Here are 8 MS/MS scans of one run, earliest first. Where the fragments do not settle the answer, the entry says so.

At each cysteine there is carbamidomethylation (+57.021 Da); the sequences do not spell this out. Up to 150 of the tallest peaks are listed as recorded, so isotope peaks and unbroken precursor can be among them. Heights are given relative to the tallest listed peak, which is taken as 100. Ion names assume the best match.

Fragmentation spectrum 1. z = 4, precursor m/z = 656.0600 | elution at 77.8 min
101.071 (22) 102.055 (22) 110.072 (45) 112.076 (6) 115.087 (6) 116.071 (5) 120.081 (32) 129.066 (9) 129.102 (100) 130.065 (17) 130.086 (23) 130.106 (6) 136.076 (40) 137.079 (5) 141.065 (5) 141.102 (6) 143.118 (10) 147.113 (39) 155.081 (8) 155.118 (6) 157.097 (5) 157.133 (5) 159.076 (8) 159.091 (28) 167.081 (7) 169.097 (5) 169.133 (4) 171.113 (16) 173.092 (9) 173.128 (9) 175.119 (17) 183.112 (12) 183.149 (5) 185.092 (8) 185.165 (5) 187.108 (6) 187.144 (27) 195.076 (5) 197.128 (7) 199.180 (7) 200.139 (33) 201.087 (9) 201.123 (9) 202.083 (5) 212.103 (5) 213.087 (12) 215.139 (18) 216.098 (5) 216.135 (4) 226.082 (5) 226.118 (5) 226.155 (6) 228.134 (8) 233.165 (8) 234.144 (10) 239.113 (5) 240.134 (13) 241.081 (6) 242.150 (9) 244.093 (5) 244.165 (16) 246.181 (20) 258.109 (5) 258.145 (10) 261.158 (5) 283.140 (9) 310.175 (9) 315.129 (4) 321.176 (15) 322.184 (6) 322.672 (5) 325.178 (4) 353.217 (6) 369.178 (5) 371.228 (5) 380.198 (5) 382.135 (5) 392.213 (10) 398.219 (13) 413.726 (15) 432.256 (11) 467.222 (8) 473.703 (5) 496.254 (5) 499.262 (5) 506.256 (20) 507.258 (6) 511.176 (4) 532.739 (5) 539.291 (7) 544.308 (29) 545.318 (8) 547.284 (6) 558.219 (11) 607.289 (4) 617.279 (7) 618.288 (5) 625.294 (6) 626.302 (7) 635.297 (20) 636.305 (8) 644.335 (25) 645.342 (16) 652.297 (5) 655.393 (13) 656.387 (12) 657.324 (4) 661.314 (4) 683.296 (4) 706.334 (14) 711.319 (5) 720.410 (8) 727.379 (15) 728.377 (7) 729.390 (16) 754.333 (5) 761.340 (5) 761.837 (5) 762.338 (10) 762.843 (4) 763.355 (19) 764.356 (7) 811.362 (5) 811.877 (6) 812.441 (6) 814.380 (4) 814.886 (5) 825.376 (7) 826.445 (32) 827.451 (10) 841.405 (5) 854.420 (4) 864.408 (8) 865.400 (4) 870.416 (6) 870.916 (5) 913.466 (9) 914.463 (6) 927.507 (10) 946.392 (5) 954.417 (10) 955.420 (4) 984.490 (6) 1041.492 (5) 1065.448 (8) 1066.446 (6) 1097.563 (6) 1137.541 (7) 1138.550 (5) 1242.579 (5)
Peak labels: y1 = 147.11; y2 = 234.14; y3 = 321.18; y4 = 392.21; y5 = 506.26; y6 = 635.30; y7 = 706.33; y8 = 763.36; y9 = 864.41; y11^2+ = 532.74; y13^2+ = 661.31; b2 = 261.16; b3 = 398.22; b4 = 499.26; b6 = 727.38; b7 = 913.47; b13^2+ = 814.38; b22^3+ = 825.38; y1-H2O = 129.10; y1-NH3 = 130.09; y2-H2O = 216.14; y6-H2O = 617.28; a2 = 233.17; GAE internal = 258.11; AEN internal = 315.13; HTLD internal = 467.22; immonium Q = 101.07; immonium E = 102.06; immonium H = 110.07; immonium F = 120.08; immonium W = 159.09; y1-H2O isotope = 130.11; y5 isotope = 507.26; y6-H2O isotope = 618.29; y6 isotope = 636.31; b6 isotope = 728.38; y8 isotope = 764.36; b13^2+ isotope = 814.89; b7 isotope = 914.46
Match: FLHTLDWQEEKEAETGAENASSK isolated at M+1 (90%)
Protein: Cyclin-G-associated kinase (GAK, O14976)
Organism: Homo sapiens
Neutral mass: 2620.211 Da (M+1 peak)

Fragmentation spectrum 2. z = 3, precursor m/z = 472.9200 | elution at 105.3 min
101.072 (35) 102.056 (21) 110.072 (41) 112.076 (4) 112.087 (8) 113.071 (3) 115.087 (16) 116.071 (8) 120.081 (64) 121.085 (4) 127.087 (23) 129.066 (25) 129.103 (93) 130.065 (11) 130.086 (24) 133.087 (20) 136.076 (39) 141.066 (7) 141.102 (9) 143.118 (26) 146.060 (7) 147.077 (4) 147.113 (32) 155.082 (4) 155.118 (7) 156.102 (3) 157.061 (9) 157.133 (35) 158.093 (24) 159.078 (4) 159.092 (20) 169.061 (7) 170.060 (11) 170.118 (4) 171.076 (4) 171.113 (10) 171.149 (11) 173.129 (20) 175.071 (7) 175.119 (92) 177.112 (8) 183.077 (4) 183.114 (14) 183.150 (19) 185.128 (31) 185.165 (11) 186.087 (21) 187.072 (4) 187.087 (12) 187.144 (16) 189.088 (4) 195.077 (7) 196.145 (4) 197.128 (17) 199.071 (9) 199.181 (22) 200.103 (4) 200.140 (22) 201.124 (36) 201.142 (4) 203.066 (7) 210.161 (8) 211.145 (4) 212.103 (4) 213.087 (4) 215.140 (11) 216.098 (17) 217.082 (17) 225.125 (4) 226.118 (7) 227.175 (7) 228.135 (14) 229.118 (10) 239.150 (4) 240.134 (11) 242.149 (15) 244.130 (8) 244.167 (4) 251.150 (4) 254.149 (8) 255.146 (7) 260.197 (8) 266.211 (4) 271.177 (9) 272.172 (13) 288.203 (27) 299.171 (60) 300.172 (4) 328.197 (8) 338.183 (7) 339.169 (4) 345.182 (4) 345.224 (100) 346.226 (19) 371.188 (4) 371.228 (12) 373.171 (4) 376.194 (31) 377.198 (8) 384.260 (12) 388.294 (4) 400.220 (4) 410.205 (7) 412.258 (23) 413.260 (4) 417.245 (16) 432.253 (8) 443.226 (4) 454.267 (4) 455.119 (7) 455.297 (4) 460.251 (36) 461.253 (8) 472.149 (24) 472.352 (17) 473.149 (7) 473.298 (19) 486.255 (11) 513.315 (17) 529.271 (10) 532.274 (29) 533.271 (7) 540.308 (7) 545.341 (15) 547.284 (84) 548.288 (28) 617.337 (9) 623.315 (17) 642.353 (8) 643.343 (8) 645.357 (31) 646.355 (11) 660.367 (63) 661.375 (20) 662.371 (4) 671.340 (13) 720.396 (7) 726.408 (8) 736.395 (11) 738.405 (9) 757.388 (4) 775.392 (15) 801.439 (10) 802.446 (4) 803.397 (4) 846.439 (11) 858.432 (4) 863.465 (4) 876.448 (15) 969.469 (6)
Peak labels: y1 = 175.12; y2 = 288.20; y3 = 345.22; y4 = 460.25; y5 = 547.28; y6 = 660.37; y7 = 775.39; y8 = 876.45; b2 = 185.13; b3 = 299.17; b4 = 412.26; b5 = 540.31; y1-NH3 = 158.09; y3-NH3 = 328.20; y4-NH3 = 443.23; y5-H2O = 529.27; y6-H2O = 642.35; y6-NH3 = 643.34; y7-H2O = 757.39; y8-H2O = 858.43; a2 = 157.13; a3 = 271.18; a4 = 384.26; LSDG internal = 373.17; immonium Q = 101.07; immonium R-NH3 = 112.09; b3 isotope = 300.17; y3 isotope = 346.23; b4 isotope = 413.26; y4 isotope = 461.25; y5 isotope = 548.29; y6 isotope = 661.38
Match: IANLQTDLSDGLR isolated at M+1 (90%)
Protein: Filamin-A (FLNA, P21333)
Organism: Homo sapiens
Neutral mass: 1415.738 Da (M+1 peak)

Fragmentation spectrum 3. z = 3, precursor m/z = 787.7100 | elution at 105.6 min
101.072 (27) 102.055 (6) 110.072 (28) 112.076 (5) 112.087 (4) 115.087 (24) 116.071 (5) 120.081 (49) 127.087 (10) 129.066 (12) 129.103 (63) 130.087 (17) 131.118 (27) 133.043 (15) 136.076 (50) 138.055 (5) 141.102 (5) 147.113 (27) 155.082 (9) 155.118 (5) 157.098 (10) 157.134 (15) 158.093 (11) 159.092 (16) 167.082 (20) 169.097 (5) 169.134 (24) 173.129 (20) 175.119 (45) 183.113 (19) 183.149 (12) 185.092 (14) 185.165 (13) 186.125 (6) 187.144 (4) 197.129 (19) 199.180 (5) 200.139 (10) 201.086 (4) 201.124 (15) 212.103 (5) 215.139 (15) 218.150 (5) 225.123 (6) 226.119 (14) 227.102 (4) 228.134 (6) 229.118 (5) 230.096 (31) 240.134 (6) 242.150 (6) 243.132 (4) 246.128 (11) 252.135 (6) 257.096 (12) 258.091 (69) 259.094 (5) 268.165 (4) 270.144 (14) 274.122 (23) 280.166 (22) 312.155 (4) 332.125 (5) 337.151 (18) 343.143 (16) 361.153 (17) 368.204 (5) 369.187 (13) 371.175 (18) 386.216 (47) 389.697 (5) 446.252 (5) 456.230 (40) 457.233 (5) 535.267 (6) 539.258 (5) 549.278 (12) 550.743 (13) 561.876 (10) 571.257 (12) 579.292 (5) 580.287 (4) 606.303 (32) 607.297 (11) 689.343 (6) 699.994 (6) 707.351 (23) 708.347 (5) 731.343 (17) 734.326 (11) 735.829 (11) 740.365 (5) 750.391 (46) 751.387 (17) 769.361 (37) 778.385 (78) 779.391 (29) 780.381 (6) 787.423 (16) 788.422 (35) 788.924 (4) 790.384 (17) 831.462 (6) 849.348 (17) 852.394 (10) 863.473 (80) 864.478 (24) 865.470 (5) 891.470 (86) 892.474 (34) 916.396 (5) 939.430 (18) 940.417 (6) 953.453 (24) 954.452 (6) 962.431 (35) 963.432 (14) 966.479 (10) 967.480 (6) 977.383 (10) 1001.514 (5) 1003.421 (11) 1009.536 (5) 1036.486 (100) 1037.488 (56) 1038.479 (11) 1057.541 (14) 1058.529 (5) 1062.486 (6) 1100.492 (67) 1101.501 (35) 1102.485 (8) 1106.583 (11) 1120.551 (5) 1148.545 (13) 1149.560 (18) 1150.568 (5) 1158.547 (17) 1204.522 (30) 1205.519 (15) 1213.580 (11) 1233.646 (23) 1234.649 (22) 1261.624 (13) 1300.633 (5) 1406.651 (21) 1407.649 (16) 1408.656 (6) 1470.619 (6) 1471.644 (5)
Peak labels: y1 = 175.12; y3 = 386.22; y4 = 549.28; y5 = 606.30; y6 = 769.36; y7 = 916.40; y8 = 1003.42; y9 = 1100.49; y9^2+ = 550.74; y10 = 1213.58; y10^2+ = 607.30; y12^2+ = 735.83; b3^2+ = 158.09; b5 = 579.29; b6 = 707.35; b7 = 778.39; b7^2+ = 389.70; b8 = 891.47; b10 = 1148.55; b11 = 1261.62; y3-H2O = 368.20; y3-NH3 = 369.19; y8-CH4SO = 939.43; y9-CH4SO = 1036.49; y12-CH4SO = 1406.65; b6-H2O = 689.34; a7 = 750.39; a8 = 863.47; a10 = 1120.55; a11 = 1233.65; PSM[Oxidation] internal = 332.13; LPC internal = 371.18; immonium Q = 101.07; immonium R-NH3 = 112.09; immonium C(cam) = 133.04; immonium Y = 136.08; b7 isotope = 779.39; a8 isotope = 864.48; b8 isotope = 892.47; y9-CH4SO isotope = 1037.49; y9 isotope = 1101.50; a11 isotope = 1234.65; y12-CH4SO isotope = 1407.65; y12-CH4SO 2nd isotope = 1408.66
Match: GRTTYQALPCLPSM[Oxidation]YGYPNR (99%)
Protein: Coatomer subunit alpha (COPA, P53621)
Organism: Homo sapiens
Neutral mass: 2360.108 Da

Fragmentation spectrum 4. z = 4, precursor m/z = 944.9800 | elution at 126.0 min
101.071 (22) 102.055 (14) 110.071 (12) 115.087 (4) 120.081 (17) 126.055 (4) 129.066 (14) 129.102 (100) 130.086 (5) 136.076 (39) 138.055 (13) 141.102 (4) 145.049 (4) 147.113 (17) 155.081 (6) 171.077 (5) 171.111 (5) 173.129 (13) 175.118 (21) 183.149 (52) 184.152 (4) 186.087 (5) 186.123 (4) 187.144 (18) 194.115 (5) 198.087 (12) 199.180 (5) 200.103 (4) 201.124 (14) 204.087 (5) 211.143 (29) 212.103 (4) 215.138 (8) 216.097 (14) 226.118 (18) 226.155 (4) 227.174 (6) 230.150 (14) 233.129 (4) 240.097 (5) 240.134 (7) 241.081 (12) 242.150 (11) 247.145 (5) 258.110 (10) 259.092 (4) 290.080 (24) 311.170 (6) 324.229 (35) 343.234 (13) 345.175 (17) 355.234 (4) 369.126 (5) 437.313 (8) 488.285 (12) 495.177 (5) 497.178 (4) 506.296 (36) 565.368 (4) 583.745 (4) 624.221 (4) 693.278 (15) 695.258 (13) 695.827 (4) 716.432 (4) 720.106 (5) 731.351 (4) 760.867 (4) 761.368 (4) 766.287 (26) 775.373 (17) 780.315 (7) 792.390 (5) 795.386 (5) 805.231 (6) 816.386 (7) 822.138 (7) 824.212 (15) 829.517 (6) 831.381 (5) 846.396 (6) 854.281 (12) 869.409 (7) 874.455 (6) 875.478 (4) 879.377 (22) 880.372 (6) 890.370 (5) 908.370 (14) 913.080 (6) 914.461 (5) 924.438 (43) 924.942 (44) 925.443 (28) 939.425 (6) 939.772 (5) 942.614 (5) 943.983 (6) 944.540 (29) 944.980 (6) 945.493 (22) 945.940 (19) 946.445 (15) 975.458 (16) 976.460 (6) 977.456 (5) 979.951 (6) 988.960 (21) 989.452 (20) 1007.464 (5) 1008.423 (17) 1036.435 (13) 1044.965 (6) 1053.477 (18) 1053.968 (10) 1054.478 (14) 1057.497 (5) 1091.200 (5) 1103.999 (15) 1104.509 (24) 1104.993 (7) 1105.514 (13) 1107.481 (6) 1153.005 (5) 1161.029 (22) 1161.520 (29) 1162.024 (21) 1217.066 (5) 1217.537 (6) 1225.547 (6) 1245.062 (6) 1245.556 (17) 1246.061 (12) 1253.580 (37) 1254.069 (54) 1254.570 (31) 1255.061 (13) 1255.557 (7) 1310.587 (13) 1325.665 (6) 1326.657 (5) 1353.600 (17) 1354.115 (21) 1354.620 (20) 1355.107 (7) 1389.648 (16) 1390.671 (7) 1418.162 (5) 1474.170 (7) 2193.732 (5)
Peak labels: y1 = 175.12; y3 = 495.18; y4 = 624.22; y5 = 695.26; y6 = 766.29; y7 = 879.38; y8 = 1008.42; y9 = 1107.48; y12^2+ = 760.87; y15^2+ = 924.44; y16^2+ = 988.96; y17^2+ = 1053.48; y18^2+ = 1104.00; y19^2+ = 1161.03; y21^2+ = 1253.58; y23^2+ = 1353.60; y25^2+ = 1474.17; b2 = 215.14; b3 = 343.23; b4 = 506.30; b6 = 716.43; b7 = 829.52; b8 = 942.61; y13-H2O^2+ = 816.39; y16-H2O^2+ = 979.95; y17-NH3^2+ = 1044.97; y21-NH3^2+ = 1245.06; b4-H2O = 488.29; a2 = 187.14; PLL internal = 324.23; LLQ internal = 355.23; PLLL internal = 437.31; PLLLQ internal = 565.37; immonium Q = 101.07; immonium E = 102.06; immonium Y = 136.08; y12^2+ isotope = 761.37; y15^2+ isotope = 924.94; y15^2+ 2nd isotope = 925.44; y18^2+ isotope = 1104.51; y21-NH3^2+ isotope = 1245.56; y21-NH3^2+ 2nd isotope = 1246.06
Match: LTKYPLLLQSIGQNTEEPTEREKVELAAECCR isolated at M+1 (80%)
Neutral mass: 3775.891 Da (M+1 peak)

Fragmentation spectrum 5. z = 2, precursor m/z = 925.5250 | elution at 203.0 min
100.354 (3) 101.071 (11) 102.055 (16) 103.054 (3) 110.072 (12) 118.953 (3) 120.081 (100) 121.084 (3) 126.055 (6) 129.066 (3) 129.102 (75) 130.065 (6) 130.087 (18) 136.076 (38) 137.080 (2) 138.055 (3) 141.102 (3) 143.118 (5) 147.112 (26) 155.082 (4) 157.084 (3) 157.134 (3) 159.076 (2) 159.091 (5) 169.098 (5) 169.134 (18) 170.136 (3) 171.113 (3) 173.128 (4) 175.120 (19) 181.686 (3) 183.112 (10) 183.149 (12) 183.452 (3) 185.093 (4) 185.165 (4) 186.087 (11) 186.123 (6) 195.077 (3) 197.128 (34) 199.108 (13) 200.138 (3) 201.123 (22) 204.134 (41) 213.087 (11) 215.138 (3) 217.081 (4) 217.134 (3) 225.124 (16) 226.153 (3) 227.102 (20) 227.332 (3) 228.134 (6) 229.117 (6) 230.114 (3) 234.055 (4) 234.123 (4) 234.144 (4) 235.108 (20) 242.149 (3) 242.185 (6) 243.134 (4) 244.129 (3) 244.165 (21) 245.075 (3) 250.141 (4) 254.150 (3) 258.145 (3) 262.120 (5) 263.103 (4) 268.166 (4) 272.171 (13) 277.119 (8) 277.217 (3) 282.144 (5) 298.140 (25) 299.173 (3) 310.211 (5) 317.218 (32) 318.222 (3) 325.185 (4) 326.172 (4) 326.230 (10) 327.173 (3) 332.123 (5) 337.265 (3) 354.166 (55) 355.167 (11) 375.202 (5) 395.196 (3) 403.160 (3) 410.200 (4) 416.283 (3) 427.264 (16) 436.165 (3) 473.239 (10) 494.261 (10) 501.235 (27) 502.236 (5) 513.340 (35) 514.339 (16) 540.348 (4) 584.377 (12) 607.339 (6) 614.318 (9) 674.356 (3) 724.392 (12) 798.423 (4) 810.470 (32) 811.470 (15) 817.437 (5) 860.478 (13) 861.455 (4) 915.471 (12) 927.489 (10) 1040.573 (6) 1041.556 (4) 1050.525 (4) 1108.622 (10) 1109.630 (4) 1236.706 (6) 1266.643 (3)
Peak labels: y1 = 147.11; y2 = 204.13; y3 = 317.22; y4 = 416.28; y5 = 513.34; y6 = 584.38; y8 = 810.47; b2 = 225.12; b3 = 354.17; b4 = 501.24; b5 = 614.32; b8 = 927.49; b9 = 1040.57; y1-H2O = 129.10; y1-NH3 = 130.09; y2-H2O = 186.12; a2 = 197.13; a3 = 326.17; a4 = 473.24; AP-CO internal = 141.10; IG-CO internal = 143.12; AP internal = 169.10; IG internal = 171.11; GQ internal = 186.09; PE-CO internal = 199.11; IE-CO internal = 215.14; PE internal = 227.10; QL internal = 242.15; LK internal = 242.19; IE internal = 243.13; APV internal = 268.17; EF internal = 277.12; PEA internal = 298.14; GQL internal = 299.17; PVI internal = 310.21; LKGQ internal = 427.26; PEAPV internal = 494.26; immonium Q = 101.07; immonium E = 102.06; immonium F = 120.08; immonium F isotope = 121.08; y3 isotope = 318.22; b3 isotope = 355.17; b4 isotope = 502.24; y5 isotope = 514.34; y8 isotope = 811.47
Match: [Gln->pyro-Glu]-QIEFLKGQLPEAPVIGK (99%)
Protein: Double-stranded RNA-specific adenosine deaminase (ADAR, P55265)
Organism: Homo sapiens
Neutral mass: 1849.035 Da

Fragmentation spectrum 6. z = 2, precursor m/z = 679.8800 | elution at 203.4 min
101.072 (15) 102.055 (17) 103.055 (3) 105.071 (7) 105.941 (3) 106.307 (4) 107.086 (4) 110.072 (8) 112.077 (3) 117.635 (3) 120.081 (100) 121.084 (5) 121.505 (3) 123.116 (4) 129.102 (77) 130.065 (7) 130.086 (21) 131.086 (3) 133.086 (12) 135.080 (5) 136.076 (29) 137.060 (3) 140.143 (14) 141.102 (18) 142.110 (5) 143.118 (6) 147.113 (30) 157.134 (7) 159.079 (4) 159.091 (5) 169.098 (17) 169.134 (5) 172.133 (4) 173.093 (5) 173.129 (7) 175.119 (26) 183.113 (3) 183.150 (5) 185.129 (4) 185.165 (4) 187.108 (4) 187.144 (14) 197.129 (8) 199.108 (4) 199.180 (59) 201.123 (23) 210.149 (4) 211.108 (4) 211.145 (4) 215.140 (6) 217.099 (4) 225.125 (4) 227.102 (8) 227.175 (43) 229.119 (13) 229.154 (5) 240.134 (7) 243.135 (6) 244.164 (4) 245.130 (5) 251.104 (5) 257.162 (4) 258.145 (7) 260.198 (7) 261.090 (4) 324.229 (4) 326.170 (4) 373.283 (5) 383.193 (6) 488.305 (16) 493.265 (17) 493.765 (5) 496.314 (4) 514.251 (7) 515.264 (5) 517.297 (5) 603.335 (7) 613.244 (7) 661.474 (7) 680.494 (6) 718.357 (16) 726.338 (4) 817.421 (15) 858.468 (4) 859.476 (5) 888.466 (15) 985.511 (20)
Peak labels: y1 = 147.11; y2 = 260.20; y3 = 373.28; y4 = 488.31; y5 = 603.34; y6 = 718.36; y7 = 817.42; y8 = 888.47; y9 = 985.51; y9^2+ = 493.27; b2 = 227.18; y1-H2O = 129.10; y1-NH3 = 130.09; a2 = 199.18; PA-CO internal = 141.10; PA internal = 169.10; N[Deamidated]L-CO internal = 201.12; N[Deamidated]L internal = 229.12; FP internal = 245.13; PAVD internal = 383.19; PAVDDN[Deamidated] internal = 613.24; immonium F = 120.08; immonium F isotope = 121.08; y9^2+ isotope = 493.77
Match: LLFPAVDDN[Deamidated]LLK (99%)
Protein: DNA topoisomerase 2-beta (TOP2B, Q02880)
Organism: Homo sapiens
Neutral mass: 1357.745 Da

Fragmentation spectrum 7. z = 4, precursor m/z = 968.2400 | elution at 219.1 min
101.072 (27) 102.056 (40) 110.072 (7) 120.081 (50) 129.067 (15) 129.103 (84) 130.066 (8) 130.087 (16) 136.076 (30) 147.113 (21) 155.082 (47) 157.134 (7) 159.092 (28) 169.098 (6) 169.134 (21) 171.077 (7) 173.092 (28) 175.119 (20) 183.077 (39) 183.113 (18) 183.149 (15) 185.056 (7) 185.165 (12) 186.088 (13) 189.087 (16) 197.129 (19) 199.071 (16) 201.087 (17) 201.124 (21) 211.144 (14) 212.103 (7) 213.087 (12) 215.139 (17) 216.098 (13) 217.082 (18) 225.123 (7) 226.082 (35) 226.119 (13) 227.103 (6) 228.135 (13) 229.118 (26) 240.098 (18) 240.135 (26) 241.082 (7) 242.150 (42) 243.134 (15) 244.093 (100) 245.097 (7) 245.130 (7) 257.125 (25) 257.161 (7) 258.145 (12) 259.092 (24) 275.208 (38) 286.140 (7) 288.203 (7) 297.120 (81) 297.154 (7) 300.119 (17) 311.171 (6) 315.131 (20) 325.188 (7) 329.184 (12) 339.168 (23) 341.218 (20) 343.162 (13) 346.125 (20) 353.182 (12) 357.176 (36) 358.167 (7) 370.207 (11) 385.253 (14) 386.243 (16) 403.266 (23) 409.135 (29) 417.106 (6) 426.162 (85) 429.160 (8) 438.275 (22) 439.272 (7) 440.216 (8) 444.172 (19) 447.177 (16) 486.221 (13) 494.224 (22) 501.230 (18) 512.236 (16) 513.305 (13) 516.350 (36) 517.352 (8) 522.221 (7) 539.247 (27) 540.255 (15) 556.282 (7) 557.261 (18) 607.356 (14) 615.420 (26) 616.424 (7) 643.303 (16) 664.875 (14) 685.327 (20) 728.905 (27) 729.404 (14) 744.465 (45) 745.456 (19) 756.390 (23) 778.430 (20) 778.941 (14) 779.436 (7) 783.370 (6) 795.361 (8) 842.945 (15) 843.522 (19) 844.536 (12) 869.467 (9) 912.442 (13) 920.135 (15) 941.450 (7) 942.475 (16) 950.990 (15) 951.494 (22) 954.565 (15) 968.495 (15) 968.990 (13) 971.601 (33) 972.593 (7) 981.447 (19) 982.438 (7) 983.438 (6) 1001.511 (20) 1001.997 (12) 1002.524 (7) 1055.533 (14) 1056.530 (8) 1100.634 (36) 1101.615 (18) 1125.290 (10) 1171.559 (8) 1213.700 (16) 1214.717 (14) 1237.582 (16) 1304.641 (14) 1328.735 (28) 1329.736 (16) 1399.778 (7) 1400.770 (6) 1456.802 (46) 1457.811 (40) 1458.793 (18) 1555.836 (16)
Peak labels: y1 = 147.11; y2 = 275.21; y3 = 403.27; y4 = 516.35; y5 = 615.42; y6 = 744.47; y7 = 843.52; y8 = 971.60; y9 = 1100.63; y10 = 1213.70; y10^2+ = 607.36; y11 = 1328.74; y11^2+ = 664.88; y12 = 1399.78; y13 = 1456.80; y13^2+ = 728.91; y14^2+ = 778.43; y15^2+ = 842.95; y17^2+ = 950.99; y18^2+ = 1001.51; y25^3+ = 920.14; b2 = 201.09; b3 = 315.13; b4 = 444.17; b5 = 557.26; b6 = 685.33; y1-H2O = 129.10; y1-NH3 = 130.09; y3-H2O = 385.25; y3-NH3 = 386.24; y8-NH3 = 954.57; y17-NH3^2+ = 942.48; b2-H2O = 183.08; b3-H2O = 297.12; b4-H2O = 426.16; b5-H2O = 539.25; b7-H2O = 795.36; b8-H2O = 981.45; b8-NH3 = 982.44; a1 = 102.06; a2 = 173.09; GA internal = 129.07; TS-H2O internal = 171.08; AN internal = 186.09; TS internal = 189.09; LT-H2O internal = 197.13; SE-H2O internal = 199.07; IN[Deamidated]-CO internal = 201.12; LT internal = 215.14; NE-CO internal = 216.10; SE internal = 217.08; EL-H2O internal = 225.12; NE-H2O internal = 226.08; QV internal = 228.14; IN[Deamidated] internal = 229.12; EK-H2O internal = 240.14; EE-H2O internal = 241.08; LQ internal = 242.15; EL internal = 243.13; NE internal = 244.09; QQ internal = 257.13; QK internal = 257.16; EK internal = 258.15; EE internal = 259.09; EVG internal = 286.14; KEA-H2O internal = 311.17; KEA internal = 329.18; NEL-H2O internal = 339.17; VLQ internal = 341.22; VGAD internal = 343.16; SEE internal = 346.13; NEL internal = 357.18; LQQ internal = 370.21; DLEQ internal = 486.22; immonium Q = 101.07; immonium W = 159.09; NE internal isotope = 245.10; y4 isotope = 517.35; b5-H2O isotope = 540.26; y5 isotope = 616.42; y13^2+ isotope = 729.40; y17^2+ isotope = 951.49; b8-NH3 isotope = 983.44; y11 isotope = 1329.74; y12 isotope = 1400.77; y13 isotope = 1457.81
Match: EANELQQWIN[Deamidated]EKEAALTSEEVGADLEQVEVLQKK (55%); alternatively EANELQQWINEKEAALTSEEVGADLEQVEVLQKK isolated at M+1 (35%)
The extra dalton could be deamidation or an isotope peak.
Protein: Spectrin alpha chain, non-erythrocytic 1 (SPTAN1, Q13813)
Organism: Homo sapiens
Neutral mass: 3868.931 Da

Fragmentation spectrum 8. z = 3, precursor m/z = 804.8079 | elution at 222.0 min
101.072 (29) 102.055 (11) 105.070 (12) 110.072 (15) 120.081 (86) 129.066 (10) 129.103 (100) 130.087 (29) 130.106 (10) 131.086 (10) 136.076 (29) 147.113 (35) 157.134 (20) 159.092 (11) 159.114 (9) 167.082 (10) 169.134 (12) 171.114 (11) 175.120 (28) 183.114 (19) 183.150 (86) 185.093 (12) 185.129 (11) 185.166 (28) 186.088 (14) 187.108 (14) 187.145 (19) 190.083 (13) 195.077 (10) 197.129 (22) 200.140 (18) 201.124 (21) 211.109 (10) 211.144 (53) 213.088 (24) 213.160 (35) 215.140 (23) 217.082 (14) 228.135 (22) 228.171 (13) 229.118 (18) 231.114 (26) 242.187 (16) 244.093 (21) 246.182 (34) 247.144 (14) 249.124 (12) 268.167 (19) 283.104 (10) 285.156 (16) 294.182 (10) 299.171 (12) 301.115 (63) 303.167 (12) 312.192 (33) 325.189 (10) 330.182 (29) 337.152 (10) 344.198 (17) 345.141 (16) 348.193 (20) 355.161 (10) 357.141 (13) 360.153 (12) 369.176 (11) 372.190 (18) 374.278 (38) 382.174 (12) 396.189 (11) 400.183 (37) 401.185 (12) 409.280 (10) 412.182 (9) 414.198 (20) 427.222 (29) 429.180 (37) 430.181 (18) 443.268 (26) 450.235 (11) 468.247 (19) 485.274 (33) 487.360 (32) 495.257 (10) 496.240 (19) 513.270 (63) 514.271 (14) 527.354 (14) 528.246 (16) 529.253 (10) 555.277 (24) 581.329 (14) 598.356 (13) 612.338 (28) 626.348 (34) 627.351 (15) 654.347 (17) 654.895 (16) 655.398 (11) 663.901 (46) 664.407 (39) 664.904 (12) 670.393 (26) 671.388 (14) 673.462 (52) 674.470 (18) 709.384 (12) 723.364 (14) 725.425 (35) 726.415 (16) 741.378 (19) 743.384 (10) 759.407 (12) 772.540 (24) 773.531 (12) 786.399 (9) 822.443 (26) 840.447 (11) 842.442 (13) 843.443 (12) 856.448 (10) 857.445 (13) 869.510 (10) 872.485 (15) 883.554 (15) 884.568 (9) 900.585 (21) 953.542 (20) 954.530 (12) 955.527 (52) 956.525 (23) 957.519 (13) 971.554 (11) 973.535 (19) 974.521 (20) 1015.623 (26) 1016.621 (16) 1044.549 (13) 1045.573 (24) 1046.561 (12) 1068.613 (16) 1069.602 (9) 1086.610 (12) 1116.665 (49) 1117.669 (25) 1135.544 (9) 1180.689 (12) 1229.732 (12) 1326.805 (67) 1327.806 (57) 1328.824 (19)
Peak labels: y1 = 147.11; y2 = 246.18; y3 = 374.28; y4 = 487.36; y6 = 673.46; y7 = 772.54; y8 = 900.59; y9 = 1015.62; y10 = 1116.67; y11 = 1229.73; y12 = 1326.81; y12^2+ = 663.90; b2 = 229.12; b4 = 414.20; b5 = 513.27; b6 = 626.35; b7 = 725.43; b8 = 872.49; b9 = 973.54; b10 = 1086.61; y1-H2O = 129.10; y1-NH3 = 130.09; y2-H2O = 228.17; y8-NH3 = 883.55; y12-H2O^2+ = 654.90; b2-H2O = 211.11; b4-H2O = 396.19; b5-H2O = 495.26; b5-NH3 = 496.24; b9-H2O = 955.53; b10-H2O = 1068.61; b10-NH3 = 1069.60; a2 = 201.12; a5 = 485.27; a6 = 598.36; GQV internal = 285.16; TLP-H2O internal = 294.18; N[Deamidated]GQ internal = 301.12; TLP internal = 312.19; VFT-H2O internal = 330.18; TDQ internal = 345.14; VFT internal = 348.19; N[Deamidated]GQV internal = 400.18; PLTD internal = 427.22; PLTDQ internal = 555.28; PLTDQV internal = 654.35; immonium Q = 101.07; immonium F = 120.08; y1-H2O isotope = 130.11; N[Deamidated]GQV internal isotope = 401.19; b5 isotope = 514.27; b6 isotope = 627.35; y12-H2O^2+ isotope = 655.40; y12^2+ isotope = 664.41; y12^2+ 2nd isotope = 664.90; y6 isotope = 674.47; b9-H2O isotope = 956.53; y9 isotope = 1016.62; y10 isotope = 1117.67; y12 isotope = 1327.81
Match: LN[Deamidated]GQVLVFTLPLTDQVSVIKVK (80%); alternatively LNGQ[Deamidated]VLVFTLPLTDQVSVIKVK (20%)
The site of the modification is ambiguous.
Protein: Splicing factor 3A subunit 1 (SF3A1, Q15459)
Organism: Homo sapiens
Neutral mass: 2411.402 Da

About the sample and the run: Material from Homo sapiens was analysed. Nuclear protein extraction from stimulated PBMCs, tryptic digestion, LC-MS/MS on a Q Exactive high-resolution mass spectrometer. The proteins underwent trypsin digestion. The experiment used HCD for fragmentation.